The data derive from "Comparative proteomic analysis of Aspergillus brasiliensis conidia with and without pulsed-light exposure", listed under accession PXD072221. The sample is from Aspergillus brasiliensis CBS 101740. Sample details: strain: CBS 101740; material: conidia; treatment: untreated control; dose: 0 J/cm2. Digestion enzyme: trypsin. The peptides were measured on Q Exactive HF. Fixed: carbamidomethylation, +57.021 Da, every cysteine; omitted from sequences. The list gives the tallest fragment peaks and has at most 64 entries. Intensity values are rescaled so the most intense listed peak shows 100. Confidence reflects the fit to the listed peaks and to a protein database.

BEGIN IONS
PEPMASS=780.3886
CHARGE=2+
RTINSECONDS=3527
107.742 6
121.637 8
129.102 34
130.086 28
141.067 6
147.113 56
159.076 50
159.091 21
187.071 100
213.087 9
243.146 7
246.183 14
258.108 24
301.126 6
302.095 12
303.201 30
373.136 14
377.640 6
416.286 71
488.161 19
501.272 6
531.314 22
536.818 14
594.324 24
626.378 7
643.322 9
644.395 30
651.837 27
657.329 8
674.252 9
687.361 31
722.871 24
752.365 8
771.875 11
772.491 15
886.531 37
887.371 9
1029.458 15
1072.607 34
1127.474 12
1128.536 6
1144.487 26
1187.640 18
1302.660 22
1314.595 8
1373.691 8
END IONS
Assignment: DAADDWNKLDLGVK
Est. probability: 99%
Molecular formula: C68H106N18O24; Monoisotopic mass: 1558.7627 Da; Precursor mass error: -0.1 ppm; Matched intensity: 93%; Bond coverage: 13 of 13; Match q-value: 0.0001
Matched peaks:
ion	m/z
y1-H2O	129.102
y1-NH3	130.086
y1	147.113
a2	159.076
W immonium	159.091
b2	187.071
int. NK	243.146
y2	246.183
b3	258.108
int. WN	301.126
int. ADD	302.095
y3	303.201
b4	373.136
y4	416.286
b5	488.161
y5	531.314
y9(2+)	536.818
y10(2+)	594.324
y6-H2O	626.378
y11-NH3(2+)	643.322
y6	644.395
y11(2+)	651.837
b6	674.252
y12(2+)	687.361
y13(2+)	722.871
parent-NH3(2+)	771.875
y7	772.491
y8	886.531
b9	1029.458
y9	1072.607
b10-NH3	1127.474
b10	1144.487
y10	1187.640
y11	1302.660
b12	1314.595
y12	1373.691